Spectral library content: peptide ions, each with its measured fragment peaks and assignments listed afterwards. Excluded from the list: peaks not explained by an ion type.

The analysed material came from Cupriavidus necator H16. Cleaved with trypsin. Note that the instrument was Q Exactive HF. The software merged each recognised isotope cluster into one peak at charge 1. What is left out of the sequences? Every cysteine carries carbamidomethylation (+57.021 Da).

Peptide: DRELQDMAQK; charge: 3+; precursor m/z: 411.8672
```text
101.071; 74.1 = immonium Q
102.055; 16.5 = immonium E
104.053; 35.1 = immonium M
112.088; 9.5 = immonium R-NH3
129.103; 59.2 = y1-H2O
130.087; 34.1 = y1-NH3
147.113; 50.6 = y1
255.109; 34.1 = b2-NH3
257.161; 22.2 = y2-H2O
258.145; 40.2 = y2-NH3
272.135; 35.0 = b2
275.172; 16.0 = y2
346.208; 42.5 = y3
373.183; 36.6 = a3
401.179; 100.0 = b3
477.253; 15.3 = y4
486.267; 25.3 = a4
514.263; 47.5 = b4
575.258; 10.4 = y5-NH3
592.276; 25.7 = y5
703.311; 9.9 = y6-NH3
757.345; 13.3 = b6
```
Est. probability: 99%

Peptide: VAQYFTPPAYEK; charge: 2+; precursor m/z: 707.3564
```text
101.071; 100.0 = immonium Q
120.081; 45.7 = immonium F
129.103; 32.6 = y1-H2O
130.086; 11.4 = y1-NH3
136.076; 22.4 = immonium Y
143.118; 31.1 = a2
147.114; 12.0 = y1
171.113; 34.5 = b2
200.104; 19.7 = int. AQ
249.124; 6.2 = int. FT
266.150; 9.2 = int. PPA
299.172; 40.3 = b3
558.256; 11.2 = int. PPAYE
607.310; 14.6 = y5
704.363; 95.1 = y6
805.409; 19.8 = y7
952.488; 10.6 = y8
1115.534; 12.0 = y9
```
Est. probability: 99%